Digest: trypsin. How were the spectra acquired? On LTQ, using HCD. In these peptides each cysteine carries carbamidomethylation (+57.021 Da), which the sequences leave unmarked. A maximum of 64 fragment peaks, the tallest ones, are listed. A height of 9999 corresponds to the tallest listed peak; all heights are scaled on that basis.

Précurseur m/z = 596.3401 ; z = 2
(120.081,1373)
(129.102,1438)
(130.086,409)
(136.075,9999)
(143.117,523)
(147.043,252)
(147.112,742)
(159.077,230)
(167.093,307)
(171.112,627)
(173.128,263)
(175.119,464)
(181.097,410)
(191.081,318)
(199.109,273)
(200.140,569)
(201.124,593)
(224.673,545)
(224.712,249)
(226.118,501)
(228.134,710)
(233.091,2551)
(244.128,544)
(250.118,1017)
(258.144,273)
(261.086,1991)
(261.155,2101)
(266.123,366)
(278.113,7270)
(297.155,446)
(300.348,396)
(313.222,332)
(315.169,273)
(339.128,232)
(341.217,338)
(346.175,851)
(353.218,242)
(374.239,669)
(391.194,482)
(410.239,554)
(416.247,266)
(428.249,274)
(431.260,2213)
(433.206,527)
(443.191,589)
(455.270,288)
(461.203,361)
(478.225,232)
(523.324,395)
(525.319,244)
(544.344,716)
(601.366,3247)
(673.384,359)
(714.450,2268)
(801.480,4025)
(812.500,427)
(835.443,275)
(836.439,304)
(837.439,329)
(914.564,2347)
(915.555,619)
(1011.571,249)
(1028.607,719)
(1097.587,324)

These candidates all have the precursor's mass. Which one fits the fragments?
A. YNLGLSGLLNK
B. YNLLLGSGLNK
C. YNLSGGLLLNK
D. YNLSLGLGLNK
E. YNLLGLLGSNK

YNLSLGLGLNK, option D. b and y ions with a match: 9 for A, 9 for B, 10 for C, 13 for D and 7 for E.

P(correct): 99%
Identified fragments:
147.11  y1
261.16  y2
374.24  y3
431.26  y4
544.34  y5
601.37  y6
714.45  y7
801.48  y8
914.56  y9
1028.61  y10
278.11  b2
391.19  b3
478.23  b4
129.10  y1-H2O
130.09  y1-NH3
244.13  y2-NH3
1011.57  y10-NH3
261.09  b2-NH3
461.20  b4-NH3
250.12  a2
143.12  LG-CO internal
171.11  LG internal
173.13  LS-CO internal
200.14  NL-CO internal
201.12  LS internal
228.13  NL internal
258.14  SLG internal
341.22  LGLG internal
428.25  NLSL internal
136.08  imm. Y